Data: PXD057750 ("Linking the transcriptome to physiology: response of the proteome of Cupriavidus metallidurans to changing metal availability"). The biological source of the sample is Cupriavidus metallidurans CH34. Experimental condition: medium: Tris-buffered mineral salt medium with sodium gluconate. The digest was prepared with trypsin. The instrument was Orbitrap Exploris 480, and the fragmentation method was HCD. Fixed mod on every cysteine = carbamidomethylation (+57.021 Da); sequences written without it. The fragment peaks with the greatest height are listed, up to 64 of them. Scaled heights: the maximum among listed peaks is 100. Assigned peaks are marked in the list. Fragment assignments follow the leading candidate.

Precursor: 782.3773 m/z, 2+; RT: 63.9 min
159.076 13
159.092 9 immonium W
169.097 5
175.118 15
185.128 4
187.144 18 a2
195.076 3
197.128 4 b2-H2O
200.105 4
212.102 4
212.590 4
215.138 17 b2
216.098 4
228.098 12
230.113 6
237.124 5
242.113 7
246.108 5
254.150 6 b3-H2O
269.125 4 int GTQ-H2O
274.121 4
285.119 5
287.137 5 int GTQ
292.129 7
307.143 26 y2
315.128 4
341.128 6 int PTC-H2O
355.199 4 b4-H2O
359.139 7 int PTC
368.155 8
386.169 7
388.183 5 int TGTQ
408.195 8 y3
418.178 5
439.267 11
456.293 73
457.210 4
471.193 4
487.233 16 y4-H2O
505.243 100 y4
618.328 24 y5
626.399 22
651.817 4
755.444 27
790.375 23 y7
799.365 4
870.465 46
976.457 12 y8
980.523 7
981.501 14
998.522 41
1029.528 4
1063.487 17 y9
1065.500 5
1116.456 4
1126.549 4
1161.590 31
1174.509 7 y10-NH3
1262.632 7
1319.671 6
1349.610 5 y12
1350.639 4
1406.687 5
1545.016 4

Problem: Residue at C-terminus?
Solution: It is lysine (K).

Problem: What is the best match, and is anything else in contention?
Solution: ITGTQSWGDIPTCK
Chance of being right: 99%

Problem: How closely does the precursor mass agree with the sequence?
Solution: The calculated m/z equals 782.3772; accordingly, the error equals +0.1 ppm.

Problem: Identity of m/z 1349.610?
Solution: Identity of m/z 1349.610: y12 - the last 12 residues (GTQSWGDIPTCK), charge 1+.

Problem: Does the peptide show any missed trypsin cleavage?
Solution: None were missed.